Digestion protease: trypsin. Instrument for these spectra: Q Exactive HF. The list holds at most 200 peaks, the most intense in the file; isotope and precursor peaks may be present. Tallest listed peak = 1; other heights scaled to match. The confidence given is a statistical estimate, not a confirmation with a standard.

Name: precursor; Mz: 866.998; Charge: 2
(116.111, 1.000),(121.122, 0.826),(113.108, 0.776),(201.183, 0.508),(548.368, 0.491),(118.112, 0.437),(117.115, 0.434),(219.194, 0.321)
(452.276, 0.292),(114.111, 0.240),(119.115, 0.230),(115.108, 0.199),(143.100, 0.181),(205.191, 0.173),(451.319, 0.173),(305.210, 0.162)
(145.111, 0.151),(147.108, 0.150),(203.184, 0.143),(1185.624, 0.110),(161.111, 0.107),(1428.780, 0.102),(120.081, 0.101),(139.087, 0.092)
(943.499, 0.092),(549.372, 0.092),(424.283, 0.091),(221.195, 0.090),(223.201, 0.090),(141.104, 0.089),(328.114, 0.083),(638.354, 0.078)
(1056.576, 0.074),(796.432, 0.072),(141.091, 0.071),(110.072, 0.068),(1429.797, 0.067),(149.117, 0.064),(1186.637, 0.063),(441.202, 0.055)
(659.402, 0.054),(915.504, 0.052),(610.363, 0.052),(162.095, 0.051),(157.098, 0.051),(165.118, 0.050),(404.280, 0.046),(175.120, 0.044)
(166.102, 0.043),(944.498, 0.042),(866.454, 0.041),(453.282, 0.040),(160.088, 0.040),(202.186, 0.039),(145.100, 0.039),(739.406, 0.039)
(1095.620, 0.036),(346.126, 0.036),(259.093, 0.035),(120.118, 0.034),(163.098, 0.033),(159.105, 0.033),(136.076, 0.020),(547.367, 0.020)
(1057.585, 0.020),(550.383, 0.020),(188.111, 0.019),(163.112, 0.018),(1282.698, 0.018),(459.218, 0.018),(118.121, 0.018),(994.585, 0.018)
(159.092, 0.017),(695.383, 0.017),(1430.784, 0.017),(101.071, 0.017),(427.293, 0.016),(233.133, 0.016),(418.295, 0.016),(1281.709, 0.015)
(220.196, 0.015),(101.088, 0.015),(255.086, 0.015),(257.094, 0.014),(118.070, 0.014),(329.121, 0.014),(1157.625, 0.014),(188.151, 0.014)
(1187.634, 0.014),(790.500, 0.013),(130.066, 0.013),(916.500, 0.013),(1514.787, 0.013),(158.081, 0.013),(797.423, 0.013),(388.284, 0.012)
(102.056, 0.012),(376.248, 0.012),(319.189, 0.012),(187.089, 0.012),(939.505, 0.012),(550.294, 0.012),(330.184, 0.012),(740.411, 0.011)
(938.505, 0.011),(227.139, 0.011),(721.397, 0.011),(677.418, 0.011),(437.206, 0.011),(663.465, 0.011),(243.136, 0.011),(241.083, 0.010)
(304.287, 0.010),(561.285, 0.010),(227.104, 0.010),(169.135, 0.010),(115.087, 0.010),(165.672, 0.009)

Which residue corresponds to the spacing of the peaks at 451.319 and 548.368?
The distance between the peaks is 97.049, which fits the residue mass of proline (P), 97.053.

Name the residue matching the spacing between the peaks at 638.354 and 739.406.
The gap is 101.052, which matches threonine (T), residue mass 101.048.

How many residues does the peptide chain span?
9 residues in total.

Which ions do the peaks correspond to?
y1 +K(+304.21) at 451.32; y2 +P at 548.37; y3 +E at 677.42; y4 +L at 790.50; y6 +GF at 994.59; y7 +T at 1095.62; y8 +W at 1281.71; b1 +(+304.21)-F at 452.28; b2 +W at 638.35; b3 +T at 739.41; b4 +G at 796.43; b5 +F at 943.50; b6 +L at 1056.58; b7 +E at 1185.62; b8 +P at 1282.70; y3-18 at 659.40; b3-18 at 721.40; a1 at 424.28; a2 at 610.36; a5 at 915.50; a7 at 1157.63; E immonium at 102.06; W immonium at 159.09; intact tag at 305.21; tag reporter at 113.11; tag reporter at 114.11; tag reporter at 115.11; tag reporter at 116.11; tag reporter at 117.12; tag reporter at 118.11; tag reporter at 118.12; tag reporter at 119.12; tag reporter at 120.12; tag reporter at 121.12; b1 isotope at 453.28; y2 isotope at 549.37; b3 isotope at 740.41; a5 isotope at 916.50; b5 isotope at 944.50; b6 isotope at 1057.59; b7 isotope at 1186.64; b7 2nd isotope at 1187.63

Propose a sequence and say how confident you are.
(+304.21)-FWTGFLEPK(+304.21)
Assignment confidence: near certain, 99%

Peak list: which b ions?
b1, b2, b3, b4, b5, b6, b7 and b8.

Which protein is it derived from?
NADH dehydrogenase [ubiquinone] 1 beta subcomplex subunit 6 (A0A3Q1GNE7), residues 46 to 54.